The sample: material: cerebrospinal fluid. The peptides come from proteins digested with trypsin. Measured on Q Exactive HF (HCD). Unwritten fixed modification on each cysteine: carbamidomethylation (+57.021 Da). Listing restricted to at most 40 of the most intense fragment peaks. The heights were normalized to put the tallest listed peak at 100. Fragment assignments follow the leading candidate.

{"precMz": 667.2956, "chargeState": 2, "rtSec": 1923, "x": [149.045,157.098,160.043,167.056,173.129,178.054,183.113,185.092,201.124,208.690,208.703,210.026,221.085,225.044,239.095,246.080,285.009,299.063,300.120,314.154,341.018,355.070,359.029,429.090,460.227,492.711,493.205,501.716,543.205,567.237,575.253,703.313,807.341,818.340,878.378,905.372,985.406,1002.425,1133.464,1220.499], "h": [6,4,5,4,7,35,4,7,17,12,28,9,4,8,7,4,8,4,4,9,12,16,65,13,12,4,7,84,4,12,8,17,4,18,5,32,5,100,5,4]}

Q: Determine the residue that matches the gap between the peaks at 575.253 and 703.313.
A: Delta = 128.060; match: glutamine (Q) (residue mass 128.059).

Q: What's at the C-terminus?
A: R (arginine).

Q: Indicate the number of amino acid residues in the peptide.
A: 12 residues in total.

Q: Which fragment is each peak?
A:
y4	460.23
y5 +D	575.25
y6 +Q	703.31
y7 +D	818.34
y8 +S	905.37
y9 +P	1002.43
y9++	501.72
y10 +M	1133.46
y10++	567.24
y11 +S	1220.50
b2 +LS	201.12
y9-NH3	985.41
y9-H2O++	492.71
y9-NH3++	493.21
b2-H2O	183.11
b3-H2O	314.15
a2	173.13
internal-PS-CO	157.10
internal-PS	185.09
internal-PSD	300.12
internal-PSDQD	543.21

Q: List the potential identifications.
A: LSMPSDQDNNGR
Certainty: 99%
Close rivals: nothing close

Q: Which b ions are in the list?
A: b2.

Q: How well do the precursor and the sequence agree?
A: We calculate m/z 667.2937, so the error is +2.9 ppm.

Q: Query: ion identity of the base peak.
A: The annotation at m/z 1002.425 is y9, which stands for the last 9 residues (PSDQDNNGR), charge 1+.